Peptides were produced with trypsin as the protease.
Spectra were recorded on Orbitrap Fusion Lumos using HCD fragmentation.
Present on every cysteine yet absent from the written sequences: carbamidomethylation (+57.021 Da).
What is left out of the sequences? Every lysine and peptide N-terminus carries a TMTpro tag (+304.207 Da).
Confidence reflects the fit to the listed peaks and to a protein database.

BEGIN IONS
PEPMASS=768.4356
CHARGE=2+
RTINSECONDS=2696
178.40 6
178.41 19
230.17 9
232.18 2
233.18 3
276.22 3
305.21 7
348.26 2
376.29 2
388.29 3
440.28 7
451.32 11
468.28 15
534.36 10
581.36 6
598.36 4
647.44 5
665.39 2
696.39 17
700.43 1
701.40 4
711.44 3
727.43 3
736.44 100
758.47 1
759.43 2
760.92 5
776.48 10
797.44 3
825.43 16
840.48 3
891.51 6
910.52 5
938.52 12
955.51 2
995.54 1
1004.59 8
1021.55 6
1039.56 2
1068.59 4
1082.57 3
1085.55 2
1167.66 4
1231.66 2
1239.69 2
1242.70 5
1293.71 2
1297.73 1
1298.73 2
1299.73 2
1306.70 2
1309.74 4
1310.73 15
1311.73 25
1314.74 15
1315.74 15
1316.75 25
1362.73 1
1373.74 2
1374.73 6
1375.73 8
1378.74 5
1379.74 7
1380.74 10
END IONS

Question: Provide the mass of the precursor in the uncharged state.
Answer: The calculation (m/z − 1.00728) × 2 returns 1534.857 Da.

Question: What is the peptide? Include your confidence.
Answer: YLDELM[+15.9949]K [0.99]

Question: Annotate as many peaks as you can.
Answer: intact tag = 305.21, a1 = 440.28, y1 = 451.32, b1 = 468.28, y2-CH4SO = 534.36, b2 = 581.36, y2 = 598.36, y3-CH4SO = 647.44, b3 = 696.39, y3 = 711.44, prec-CH4SO++ = 736.44, prec-H2O++ = 759.43, y4-CH4SO = 776.48, a4 = 797.44, b4 = 825.43, y4 = 840.48, y5-CH4SO = 891.51, a5 = 910.52, b5 = 938.52, y5 = 955.51, y6-CH4SO = 1004.59, b6-CH4SO = 1021.55, y6 = 1068.59, b6 = 1085.55

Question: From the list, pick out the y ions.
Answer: y1, y2, y3, y4, y5 and y6.

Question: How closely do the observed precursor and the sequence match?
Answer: The calculated m/z comes out at 768.4354, for an error of +0.3 ppm.